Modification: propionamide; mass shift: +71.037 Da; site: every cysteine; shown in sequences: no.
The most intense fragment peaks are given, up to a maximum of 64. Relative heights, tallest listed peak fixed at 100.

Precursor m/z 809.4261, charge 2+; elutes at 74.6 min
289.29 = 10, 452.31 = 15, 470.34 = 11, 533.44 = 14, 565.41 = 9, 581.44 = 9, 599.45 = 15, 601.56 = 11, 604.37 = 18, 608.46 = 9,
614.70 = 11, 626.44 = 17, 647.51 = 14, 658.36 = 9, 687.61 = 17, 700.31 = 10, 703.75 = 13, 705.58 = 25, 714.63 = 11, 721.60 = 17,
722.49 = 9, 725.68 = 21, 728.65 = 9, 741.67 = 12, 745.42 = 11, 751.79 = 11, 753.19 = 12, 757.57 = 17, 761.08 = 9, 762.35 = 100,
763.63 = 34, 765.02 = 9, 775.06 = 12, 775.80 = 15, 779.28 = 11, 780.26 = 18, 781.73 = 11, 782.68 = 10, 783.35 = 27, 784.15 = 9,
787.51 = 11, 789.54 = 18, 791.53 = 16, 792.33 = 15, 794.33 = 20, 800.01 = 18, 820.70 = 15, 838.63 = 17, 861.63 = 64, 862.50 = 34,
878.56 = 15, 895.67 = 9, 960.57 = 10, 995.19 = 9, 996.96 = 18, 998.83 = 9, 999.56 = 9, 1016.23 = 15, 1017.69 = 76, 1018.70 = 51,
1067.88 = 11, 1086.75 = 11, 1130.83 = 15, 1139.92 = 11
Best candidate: LSISSIGVVGTAEDNR (99%)
Calculated mass: 1616.8370 Da
Precursor mass error: +0.4 ppm
Intensity explained: 45%
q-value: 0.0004
Precursor neutral mass: 1616.838 Da
Termini: one end was not made by the enzyme
Residues the ladder does not order: S2-S5, E13-D14, N15-R16
Peak labels:
y2	289.29
b5-H2O	470.34
y4	533.44
b6	601.56
y5	604.37
b7	658.36
y6	705.58
y15^2	753.19
b8	757.57
y7	762.35
b9-H2O	838.63
y8	861.63
y8 M+1	862.50
b10-H2O	895.67
y9	960.57
y10	1017.69
y10 M+1	1018.70
y11	1130.83

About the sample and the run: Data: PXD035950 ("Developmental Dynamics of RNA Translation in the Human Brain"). This sample is of Homo sapiens origin. The sample: material: neurons. Proteolysis was carried out with trypsin. Peptides were fragmented with CID and the spectra were recorded on LTQ Orbitrap Velos. Fragment masses are of low resolution, good to about 0.5 m/z.